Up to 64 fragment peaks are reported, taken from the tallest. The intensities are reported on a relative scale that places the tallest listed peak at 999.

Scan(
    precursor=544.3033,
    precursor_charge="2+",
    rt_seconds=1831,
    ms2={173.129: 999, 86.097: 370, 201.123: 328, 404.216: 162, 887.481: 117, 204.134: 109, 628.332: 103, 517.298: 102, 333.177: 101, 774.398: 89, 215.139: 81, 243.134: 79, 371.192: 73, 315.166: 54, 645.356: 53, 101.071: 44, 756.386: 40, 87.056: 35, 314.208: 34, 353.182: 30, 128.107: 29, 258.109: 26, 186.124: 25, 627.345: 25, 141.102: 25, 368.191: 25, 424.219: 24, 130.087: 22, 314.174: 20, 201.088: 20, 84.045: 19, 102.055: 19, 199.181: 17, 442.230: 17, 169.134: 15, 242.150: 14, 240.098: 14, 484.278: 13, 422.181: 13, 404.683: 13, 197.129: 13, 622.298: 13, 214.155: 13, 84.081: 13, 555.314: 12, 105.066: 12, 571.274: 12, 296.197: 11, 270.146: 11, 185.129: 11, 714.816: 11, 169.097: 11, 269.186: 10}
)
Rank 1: SILEQLAEK[+57.0215] - 70%
Annotation: 173.129 is a2; 86.097 is L/I immonium; 201.123 is b2; 404.216 is y3; 887.481 is y7; 204.134 is y1; 628.332 is y5-NH3; 517.298 is y4; 333.177 is y2; 774.398 is y6; 215.139 is internal LE-CO; 243.134 is internal LE; 371.192 is internal LEQ; 315.166 is y2-H2O; 645.356 is y5; 101.071 is Q immonium; 756.386 is y6-H2O; 314.208 is b3; 353.182 is internal LEQ-H2O; 258.109 is internal EQ; 186.124 is y1-H2O; 627.345 is y5-H2O; 314.174 is y5-H2O++; 201.088 is internal AE; 84.045 is E-H2O immonium; 102.055 is E immonium; 442.230 is internal EQLA; 242.150 is internal QL; 240.098 is internal EQ-H2O; 484.278 is internal ILEQ; 214.155 is internal QL-CO; 296.197 is b3-H2O; 185.129 is internal LA

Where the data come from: The sample was sourced from Homo sapiens. Experimental condition: strain: HEK293T; material: cell lysate; genotype: overexpression of Flag-tagged CAD; treatment: HSV-1 infection. Proteins were digested with trypsin. Data were collected with HCD fragmentation on Q Exactive.